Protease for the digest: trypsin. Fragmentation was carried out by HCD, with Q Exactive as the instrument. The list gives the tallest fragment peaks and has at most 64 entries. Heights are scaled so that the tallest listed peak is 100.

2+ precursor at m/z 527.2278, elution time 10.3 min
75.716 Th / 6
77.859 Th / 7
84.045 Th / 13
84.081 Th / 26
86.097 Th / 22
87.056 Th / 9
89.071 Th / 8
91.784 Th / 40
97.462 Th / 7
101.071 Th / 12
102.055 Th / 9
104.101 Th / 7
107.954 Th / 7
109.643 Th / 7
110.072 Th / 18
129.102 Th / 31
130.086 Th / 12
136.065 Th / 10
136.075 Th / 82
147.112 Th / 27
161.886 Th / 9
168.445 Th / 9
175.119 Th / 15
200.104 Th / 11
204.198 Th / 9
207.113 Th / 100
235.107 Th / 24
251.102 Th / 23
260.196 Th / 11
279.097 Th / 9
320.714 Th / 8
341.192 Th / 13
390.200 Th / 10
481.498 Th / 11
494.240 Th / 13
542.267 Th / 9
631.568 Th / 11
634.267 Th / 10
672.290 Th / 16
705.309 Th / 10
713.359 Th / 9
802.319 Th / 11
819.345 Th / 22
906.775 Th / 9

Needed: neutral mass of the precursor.
Mass (neutral) 1052.441 Da, computed as (m/z − 1.00728) × 2.

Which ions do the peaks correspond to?
84.045: imm(E-H2O)
84.081: imm(K-NH3)
87.056: imm(N)
102.055: imm(E)
129.102: y1-H2O
130.086: y1-NH3
136.075: imm(Y)
147.112: y1
207.113: a2
235.107: b2
390.200: y3
634.267: y5
705.309: y6
802.319: y7-NH3
819.345: y7

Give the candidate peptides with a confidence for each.
1) AYNAEDNEK | near certain

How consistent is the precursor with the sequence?
That is an error of 0.0 ppm, since the calculated m/z is 527.2278.

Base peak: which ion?
The ion observed at m/z 207.113 is a2. It represents the first 2 residues (AY), charge 1+, minus CO.